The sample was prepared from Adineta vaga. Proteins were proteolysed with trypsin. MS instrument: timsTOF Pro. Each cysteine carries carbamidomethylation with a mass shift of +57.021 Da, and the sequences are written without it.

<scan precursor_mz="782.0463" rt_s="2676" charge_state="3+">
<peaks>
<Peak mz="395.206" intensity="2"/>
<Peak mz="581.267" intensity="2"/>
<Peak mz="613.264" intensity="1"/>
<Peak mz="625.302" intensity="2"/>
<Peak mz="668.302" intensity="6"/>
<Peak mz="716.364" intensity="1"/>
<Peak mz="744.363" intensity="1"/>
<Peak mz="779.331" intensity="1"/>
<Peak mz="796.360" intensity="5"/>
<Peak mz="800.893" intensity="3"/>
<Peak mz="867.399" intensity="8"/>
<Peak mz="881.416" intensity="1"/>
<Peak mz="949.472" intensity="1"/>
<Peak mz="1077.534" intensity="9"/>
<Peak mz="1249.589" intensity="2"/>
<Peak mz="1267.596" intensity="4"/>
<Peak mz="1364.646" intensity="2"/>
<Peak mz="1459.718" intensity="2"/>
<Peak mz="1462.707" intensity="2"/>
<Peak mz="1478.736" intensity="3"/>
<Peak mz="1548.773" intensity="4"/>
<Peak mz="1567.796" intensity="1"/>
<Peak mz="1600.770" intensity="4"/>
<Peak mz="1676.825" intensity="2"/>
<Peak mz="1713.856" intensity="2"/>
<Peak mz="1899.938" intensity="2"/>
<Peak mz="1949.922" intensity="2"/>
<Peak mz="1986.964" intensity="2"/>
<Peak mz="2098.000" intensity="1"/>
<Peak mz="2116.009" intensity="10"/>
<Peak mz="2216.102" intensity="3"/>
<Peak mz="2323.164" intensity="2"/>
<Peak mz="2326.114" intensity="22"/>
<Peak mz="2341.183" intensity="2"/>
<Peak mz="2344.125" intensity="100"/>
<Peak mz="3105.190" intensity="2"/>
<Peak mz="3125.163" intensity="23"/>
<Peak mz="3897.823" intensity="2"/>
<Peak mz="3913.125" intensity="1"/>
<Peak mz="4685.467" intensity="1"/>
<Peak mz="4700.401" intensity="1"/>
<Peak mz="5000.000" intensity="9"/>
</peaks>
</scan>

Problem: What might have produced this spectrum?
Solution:
1) EVESWIHEKEPIAQSADYGR: 99%

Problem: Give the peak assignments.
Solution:
y3 395.206
y5 581.267
b5-H2O 613.264
b10-H2O++ 625.302
y6 668.302
a6 716.364
b6 744.363
y7-NH3 779.331
y7 796.360
y14++ 800.893
y8 867.399
b7 881.416
y10 1077.534
b10-H2O 1249.589
b10 1267.596
b11 1364.646
b12-H2O 1459.718
b13 1548.773
y14 1600.770
b14 1676.825
y15 1713.856
y16 1899.938
b17 1949.922
y17 1986.964
y18-H2O 2098.000
y18 2116.009
p 2344.125

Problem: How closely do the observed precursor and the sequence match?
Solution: theoretical_mz=782.0450; error=+1.7 ppm.

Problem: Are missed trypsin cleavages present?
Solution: Yes: after K9 (1 in all).

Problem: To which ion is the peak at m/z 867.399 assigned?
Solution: m/z 867.399 = y8; the last 8 residues (AQSADYGR), charge 1+.